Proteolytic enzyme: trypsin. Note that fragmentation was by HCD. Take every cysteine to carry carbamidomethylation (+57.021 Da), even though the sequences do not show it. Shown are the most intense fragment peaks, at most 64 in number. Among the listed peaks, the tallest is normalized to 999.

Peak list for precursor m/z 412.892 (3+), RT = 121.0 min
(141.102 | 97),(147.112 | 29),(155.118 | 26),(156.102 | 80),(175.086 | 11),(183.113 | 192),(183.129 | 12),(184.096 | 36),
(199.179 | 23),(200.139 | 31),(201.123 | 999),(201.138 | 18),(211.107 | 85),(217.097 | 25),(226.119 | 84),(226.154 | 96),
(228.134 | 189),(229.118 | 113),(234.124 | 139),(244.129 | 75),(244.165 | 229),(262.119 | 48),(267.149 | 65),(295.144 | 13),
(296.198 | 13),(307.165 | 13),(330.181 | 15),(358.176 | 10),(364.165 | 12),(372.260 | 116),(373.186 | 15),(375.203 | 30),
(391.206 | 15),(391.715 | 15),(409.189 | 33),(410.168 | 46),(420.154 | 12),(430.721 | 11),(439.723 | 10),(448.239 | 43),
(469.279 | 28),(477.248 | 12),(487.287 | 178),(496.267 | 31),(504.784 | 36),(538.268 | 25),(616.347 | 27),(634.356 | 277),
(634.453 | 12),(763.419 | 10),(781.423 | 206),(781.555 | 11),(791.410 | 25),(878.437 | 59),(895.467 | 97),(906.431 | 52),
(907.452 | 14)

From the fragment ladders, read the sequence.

Precursor record: m/z 412.892 | charge 3+ | neutral mass 1235.654 Da.

y series from the C-terminal end, starting value H2O + H+ (19.018):
y1 147.112: +128.094 = K
y2 244.165: +97.053 = P
y3 372.260: +128.095 = K
y4 487.287: +115.027 = D
y5 634.356: +147.069 = F
y6 781.423: +147.067 = F
y7 895.467: +114.044 = N
From the end of the y ladder to the whole peptide (MH+): 341.19 = residues left unassigned

What the steps support is [gap 341.19]NFFDKPK; they leave the rest open.

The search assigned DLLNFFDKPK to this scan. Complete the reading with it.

341.19 Da is DLL, whose residues add up to 341.195.
Total: 1235.655 Da calculated, 1235.654 Da from the precursor.

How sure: confident, 99%
Fragment matches: 201.123 a2, 634.356 y5, 244.165 y2, 781.423 y6, 228.134 internal LN, 487.287 y4, 234.124 internal NF-CO, 372.260 y3, 229.118 b2, 895.467 y7, 226.154 y2-H2O, 211.107 b2-H2O, 244.129 internal DK, 267.149 internal FF-CO, 878.437 y7-NH3, 262.119 internal NF, 410.168 internal FFD, 448.239 y7++, 504.784 y8++, 409.189 internal NFF, 496.267 y8-NH3++, 200.139 internal LN-CO, 375.203 internal LNF, 147.112 y1, 469.279 y4-H2O, 616.347 y5-H2O, 538.268 internal FFDK, 295.144 internal FF, 763.419 y6-H2O, 439.723 y7-NH3++